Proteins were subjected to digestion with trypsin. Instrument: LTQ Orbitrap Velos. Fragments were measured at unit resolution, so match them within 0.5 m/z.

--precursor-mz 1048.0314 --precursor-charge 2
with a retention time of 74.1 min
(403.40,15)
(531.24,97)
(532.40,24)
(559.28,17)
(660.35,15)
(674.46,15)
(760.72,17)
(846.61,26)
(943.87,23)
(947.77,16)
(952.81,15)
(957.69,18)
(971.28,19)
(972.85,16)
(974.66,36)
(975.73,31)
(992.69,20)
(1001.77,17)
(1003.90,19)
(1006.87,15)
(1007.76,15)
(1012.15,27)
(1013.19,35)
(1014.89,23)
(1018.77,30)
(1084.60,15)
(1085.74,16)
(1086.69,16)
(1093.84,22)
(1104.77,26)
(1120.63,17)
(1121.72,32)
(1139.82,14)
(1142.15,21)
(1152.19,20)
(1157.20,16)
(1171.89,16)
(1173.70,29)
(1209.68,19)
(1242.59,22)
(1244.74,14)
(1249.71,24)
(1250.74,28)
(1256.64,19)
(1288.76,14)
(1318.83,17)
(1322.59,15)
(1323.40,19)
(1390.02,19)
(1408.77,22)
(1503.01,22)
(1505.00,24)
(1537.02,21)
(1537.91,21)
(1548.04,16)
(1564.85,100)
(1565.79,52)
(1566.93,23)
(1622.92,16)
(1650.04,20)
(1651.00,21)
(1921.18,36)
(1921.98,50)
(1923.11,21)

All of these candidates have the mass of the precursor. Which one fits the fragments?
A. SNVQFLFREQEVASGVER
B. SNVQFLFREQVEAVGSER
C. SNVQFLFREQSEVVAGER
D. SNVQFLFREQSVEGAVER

The answer is D, SNVQFLFREQSVEGAVER.

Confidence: 99%
Ion assignments: 403.40 y3 | 531.24 y5 | 532.40 y5 M+1 | 559.28 b5-NH3 | 660.35 y6 | 760.72 y13++ | 846.61 y8 | 947.77 y16++ | 974.66 y9 | 992.69 b8 | 1085.74 y10-H2O | 1104.77 b9-NH3 | 1121.72 b9 | 1249.71 b10 | 1318.83 b11-H2O | 1564.85 b13 | 1565.79 b13 M+1 | 1650.04 y14-NH3 | 1651.00 y14-NH3 M+1 | 1921.18 b17 | 1921.98 b17 M+1